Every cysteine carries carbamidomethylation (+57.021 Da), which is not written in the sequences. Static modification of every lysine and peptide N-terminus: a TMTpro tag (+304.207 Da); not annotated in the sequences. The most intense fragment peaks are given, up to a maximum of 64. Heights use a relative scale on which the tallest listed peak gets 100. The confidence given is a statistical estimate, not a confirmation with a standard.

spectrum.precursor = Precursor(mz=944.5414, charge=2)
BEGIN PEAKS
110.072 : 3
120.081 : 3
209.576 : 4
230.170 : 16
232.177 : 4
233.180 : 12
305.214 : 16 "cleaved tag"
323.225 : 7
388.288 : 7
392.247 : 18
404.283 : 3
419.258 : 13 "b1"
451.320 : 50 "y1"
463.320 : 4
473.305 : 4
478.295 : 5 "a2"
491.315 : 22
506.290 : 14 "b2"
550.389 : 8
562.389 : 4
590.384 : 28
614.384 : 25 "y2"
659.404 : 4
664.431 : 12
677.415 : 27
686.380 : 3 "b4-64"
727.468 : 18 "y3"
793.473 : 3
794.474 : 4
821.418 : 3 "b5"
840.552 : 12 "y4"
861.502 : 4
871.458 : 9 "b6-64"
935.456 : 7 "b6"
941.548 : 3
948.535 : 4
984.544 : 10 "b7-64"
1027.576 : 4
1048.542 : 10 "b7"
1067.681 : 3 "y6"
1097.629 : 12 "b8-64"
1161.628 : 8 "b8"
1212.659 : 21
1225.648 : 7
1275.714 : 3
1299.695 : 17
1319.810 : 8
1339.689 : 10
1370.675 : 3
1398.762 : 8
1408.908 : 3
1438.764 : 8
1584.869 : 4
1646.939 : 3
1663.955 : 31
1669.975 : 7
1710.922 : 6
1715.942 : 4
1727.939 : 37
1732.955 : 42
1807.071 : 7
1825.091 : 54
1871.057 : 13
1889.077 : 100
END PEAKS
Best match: NSPM[+15.9949]ANIIIYK
How sure: 0.85
Alternative assignments: other (prob. 0.15)
Modifications: oxidation on M4 | Elemental formula: C73[13C]14H144N16[15N]4O23S | Theoretical neutral mass: 1887.0785 Da | Cleavages seen: 8 of 10 | Species: Python bivittatus | Measured neutral mass: 1887.068 Da | Order not shown by the fragments: P3-A5

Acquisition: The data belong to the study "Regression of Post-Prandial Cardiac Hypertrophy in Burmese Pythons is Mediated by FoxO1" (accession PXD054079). Sample: Python bivittatus. Sample conditions: material: heart ventricle tissue; mixed: pooled feeding timepoints (TMT multiplex). The peptides result from digestion with trypsin. The peptides were measured on Q Exactive HF-X. Charge deconvolution was applied to those fragments whose charge was readable.